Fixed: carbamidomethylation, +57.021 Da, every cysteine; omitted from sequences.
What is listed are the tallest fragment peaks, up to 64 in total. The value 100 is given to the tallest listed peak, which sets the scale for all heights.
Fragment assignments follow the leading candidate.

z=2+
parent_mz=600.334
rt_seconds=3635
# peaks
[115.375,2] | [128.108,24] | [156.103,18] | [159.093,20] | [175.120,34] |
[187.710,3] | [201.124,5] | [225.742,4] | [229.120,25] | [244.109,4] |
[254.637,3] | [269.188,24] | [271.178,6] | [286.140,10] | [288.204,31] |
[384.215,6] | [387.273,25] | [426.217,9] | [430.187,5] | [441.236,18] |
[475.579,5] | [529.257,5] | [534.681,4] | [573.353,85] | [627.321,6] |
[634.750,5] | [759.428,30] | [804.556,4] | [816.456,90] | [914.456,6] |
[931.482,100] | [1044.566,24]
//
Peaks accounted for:
175.120 y1 +R
288.204 y2 +I
387.273 y3 +V
573.353 y4 +W
759.428 y5 +W
816.456 y6 +G
931.482 y7 +D
1044.566 y8 +L
156.103 b1 +[+42.0106]-L
269.188 b2 +L
384.215 b3 +D
441.236 b4 +G
627.321 b5 +W
271.178 y2-NH3
914.456 y7-NH3
128.108 a1
201.124 int(LD-CO)
229.120 int(LD)
244.109 int(GW)
286.140 int(LDG)
430.187 int(GWW)
529.257 int(GWWV)
159.093 imm. W
Top candidate: [+42.0106]-LLDGWWVIR
Probability correct: 99%
Other possibilities: none
Mods: acetylation on the N-terminus
Formula: C59H86N14O13
Intensity explained: 94%
Observed mass: 1198.653 Da

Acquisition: Species of origin: Homo sapiens. Proteins were subjected to digestion with trypsin. Fragmented using HCD.